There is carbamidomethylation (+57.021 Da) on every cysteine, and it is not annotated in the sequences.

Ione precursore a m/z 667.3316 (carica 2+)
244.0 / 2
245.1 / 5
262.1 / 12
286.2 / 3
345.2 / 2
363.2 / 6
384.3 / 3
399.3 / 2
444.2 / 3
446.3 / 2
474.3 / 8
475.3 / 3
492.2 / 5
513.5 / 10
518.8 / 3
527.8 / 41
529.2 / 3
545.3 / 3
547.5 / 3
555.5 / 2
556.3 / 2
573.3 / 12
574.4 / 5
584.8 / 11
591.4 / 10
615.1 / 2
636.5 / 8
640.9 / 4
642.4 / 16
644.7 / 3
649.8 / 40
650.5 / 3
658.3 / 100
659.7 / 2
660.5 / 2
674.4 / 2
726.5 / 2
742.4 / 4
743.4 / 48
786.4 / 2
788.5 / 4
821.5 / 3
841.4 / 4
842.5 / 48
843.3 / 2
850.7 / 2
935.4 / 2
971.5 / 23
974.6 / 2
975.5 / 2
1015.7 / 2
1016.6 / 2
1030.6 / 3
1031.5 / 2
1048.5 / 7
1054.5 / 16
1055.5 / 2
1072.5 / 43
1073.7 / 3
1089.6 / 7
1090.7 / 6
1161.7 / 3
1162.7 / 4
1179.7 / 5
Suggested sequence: FNTEVTENLMK[+8.0142] - secure, 99%
Modified residues: a heavy SILAC label on K11; Monoisotopic mass: 1332.6475 Da; Precursor error: +0.9 ppm; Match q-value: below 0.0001; Observed mass: 1332.649 Da
Peak assignments: {"245.1": "b2-NH3+", "262.1": "b2+", "286.2": "y2+", "345.2": "b3-H2O+", "363.2": "b3+", "399.3": "y3+", "474.3": "b4-H2O+", "492.2": "b4+", "513.5": "y4+", "527.8": "y9-H2O++", "573.3": "b5-H2O+", "584.8": "y10-H2O++", "591.4": "b5+", "642.4": "y5+", "658.3": "precursor-H2O++", "674.4": "b6-H2O+", "726.5": "y6-NH3+", "743.4": "y6+", "821.5": "b7+", "842.5": "y7+", "935.4": "b8+", "971.5": "y8+", "1030.6": "b9-H2O+", "1048.5": "b9+", "1072.5": "y9+", "1073.7": "y9+ iso1", "1161.7": "b10-H2O+", "1179.7": "b10+"}

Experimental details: This one is from Staphylococcus aureus subsp. aureus str. Newman. Peptides were generated by digestion with trypsin. MS2 fragmentation method: CID. Fragment masses are of low resolution, good to about 0.5 m/z.